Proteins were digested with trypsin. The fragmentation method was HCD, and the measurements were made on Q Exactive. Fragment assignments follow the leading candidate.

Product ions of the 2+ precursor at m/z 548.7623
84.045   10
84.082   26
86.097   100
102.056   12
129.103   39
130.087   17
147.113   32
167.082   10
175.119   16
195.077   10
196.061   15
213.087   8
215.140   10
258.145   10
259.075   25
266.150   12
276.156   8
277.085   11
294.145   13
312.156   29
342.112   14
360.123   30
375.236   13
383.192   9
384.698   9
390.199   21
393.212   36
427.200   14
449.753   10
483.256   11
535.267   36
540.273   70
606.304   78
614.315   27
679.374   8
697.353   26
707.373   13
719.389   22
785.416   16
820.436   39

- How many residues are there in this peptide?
  Residues: 9.

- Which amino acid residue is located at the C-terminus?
  The residue is arginine (R).

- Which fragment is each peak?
  175.119 [y(1)+ +R]; 375.236 [y(3)+ +SI]; 535.267 [y(4)+ +C[Carbamidomethyl]]; 606.304 [y(5)+ +A]; 719.389 [y(6)+ +L]; 820.436 [y(7)+ +T]; 277.085 [b(2)+ +EM[Oxidation]]; 213.087 [b(2)-CH4SO+]; 259.075 [b(2)-H2O+]; 360.123 [b(3)-H2O+]; 102.056 [a(1)+]; 215.140 [int(TL)]; 84.045 [Imm-E-H2O]; 86.097 [Imm-L/I]

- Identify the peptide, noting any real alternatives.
  EM[Oxidation]TLAC[Carbamidomethyl]SIR (confidence 0.99)

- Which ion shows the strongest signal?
  The ion observed at m/z 86.097 is Imm-L/I. It represents the immonium ion of leucine or isoleucine.